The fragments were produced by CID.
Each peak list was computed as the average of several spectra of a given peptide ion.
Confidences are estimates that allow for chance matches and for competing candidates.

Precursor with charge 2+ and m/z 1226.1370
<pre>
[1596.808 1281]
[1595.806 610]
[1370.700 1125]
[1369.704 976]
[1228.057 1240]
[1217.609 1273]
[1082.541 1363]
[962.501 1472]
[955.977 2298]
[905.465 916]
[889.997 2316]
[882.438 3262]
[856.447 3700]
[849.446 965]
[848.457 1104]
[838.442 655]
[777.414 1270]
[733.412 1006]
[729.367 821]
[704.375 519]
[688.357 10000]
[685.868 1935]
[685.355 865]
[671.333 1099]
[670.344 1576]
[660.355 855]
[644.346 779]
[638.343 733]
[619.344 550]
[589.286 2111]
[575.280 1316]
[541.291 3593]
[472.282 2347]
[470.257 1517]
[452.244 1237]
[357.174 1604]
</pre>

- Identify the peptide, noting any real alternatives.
  EQVLAFPAPEPPAAAGGAASFPSLR
Confidence: almost certain
Other candidates: none

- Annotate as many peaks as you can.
  472.282 -> y4; 619.344 -> y5; 777.414 -> y7; 848.457 -> y8; 905.465 -> y9; 962.501 -> y10; 1369.704 -> y15; 685.355 -> y15(2+); 1595.806 -> y17; 882.438 -> y19(2+); 955.977 -> y20(2+); 357.174 -> b3; 470.257 -> b4; 541.291 -> b5; 688.357 -> b6; 856.447 -> b8; 1082.541 -> b10; 452.244 -> b4-H2O; 670.344 -> b6-H2O; 671.333 -> b6-NH3; 838.442 -> b8-H2O; 660.355 -> a6; 1217.609 -> p-NH3(2+); 589.286 -> internal PAPEPP; 849.446 -> y8 isotope; 1370.700 -> y15 isotope

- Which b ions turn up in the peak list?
  b3, b4, b5, b6, b8 and b10.

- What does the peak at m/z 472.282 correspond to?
  m/z 472.282 is due to y4, that is, the last 4 residues (PSLR), charge 1+.